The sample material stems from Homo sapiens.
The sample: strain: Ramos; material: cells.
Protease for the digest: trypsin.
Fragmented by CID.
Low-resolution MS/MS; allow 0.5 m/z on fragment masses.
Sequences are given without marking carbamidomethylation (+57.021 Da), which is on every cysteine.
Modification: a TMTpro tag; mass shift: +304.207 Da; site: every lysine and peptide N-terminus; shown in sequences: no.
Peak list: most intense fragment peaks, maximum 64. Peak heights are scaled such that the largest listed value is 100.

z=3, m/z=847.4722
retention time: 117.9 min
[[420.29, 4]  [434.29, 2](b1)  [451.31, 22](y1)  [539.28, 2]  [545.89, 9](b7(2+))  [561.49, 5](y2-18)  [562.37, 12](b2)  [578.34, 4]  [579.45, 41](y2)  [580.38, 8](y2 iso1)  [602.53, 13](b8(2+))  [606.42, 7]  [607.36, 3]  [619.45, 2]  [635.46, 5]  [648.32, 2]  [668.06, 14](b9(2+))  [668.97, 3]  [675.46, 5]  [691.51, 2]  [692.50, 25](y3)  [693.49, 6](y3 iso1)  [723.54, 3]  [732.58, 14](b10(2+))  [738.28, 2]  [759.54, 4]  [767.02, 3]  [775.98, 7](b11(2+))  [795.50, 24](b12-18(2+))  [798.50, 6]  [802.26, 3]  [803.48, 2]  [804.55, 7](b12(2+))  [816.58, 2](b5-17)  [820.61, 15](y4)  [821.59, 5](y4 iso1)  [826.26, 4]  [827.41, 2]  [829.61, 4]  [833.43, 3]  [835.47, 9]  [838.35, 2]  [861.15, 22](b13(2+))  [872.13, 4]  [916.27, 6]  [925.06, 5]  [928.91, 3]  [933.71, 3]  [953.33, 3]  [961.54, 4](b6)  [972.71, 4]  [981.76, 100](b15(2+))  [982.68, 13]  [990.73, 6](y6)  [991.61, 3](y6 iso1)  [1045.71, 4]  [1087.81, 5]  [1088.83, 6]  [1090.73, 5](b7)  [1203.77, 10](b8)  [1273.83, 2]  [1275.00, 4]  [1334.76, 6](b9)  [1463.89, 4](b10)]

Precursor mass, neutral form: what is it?
It is 2539.395 Da, since (m/z − 1.00728) × 3 gives that value.

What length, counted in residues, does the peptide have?
It contains 17 residues.

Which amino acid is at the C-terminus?
Lysine, written K.

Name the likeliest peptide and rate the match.
#1 EQLSAQELMESGLQIQK (almost certain)

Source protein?
TP53-binding protein 1 (TP53BP1, Q12888), residues 277 to 293.

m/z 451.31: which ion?
That peak, m/z 451.31, is y1: the last residue (K), charge 1+.

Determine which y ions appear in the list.
y1, y2, y3, y4 and y6.

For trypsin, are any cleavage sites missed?
There are none.